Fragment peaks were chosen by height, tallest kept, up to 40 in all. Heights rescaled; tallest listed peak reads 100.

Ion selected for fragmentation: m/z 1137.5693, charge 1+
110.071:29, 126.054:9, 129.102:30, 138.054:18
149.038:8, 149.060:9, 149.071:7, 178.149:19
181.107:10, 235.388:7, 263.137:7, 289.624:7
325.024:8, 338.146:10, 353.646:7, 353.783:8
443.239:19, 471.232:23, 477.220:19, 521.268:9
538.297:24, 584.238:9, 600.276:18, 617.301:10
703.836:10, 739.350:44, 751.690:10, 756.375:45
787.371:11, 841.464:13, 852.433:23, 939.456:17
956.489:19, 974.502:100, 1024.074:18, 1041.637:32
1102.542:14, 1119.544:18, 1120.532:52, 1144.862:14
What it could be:
1. YVAHERLSY [99%]
PTMs: none
Elemental formula: C52H76N14O15
Precursor mass error: +0.5 ppm
Cleavages seen: 6 of 8
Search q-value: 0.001
Order taken from the database: A3-H4, L7-S8
Fragment ions: 538.297 = y4 | 974.502 = y8 | 263.137 = b2 +YV | 471.232 = b4 +AH | 600.276 = b5 +E | 756.375 = b6 +R | 956.489 = b8 +LS | 521.268 = y4-NH3 | 787.371 = y6-NH3 | 739.350 = b6-NH3 | 852.433 = b7-NH3 | 939.456 = b8-NH3 | 443.239 = a4 | 1119.544 = precursor-H2O | 1120.532 = precursor-NH3 | 338.146 = int. AHE | 110.071 = imm H

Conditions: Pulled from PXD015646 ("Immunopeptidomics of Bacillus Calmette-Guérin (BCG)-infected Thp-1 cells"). Digestion enzyme: none used. MS instrument: Orbitrap Fusion Lumos.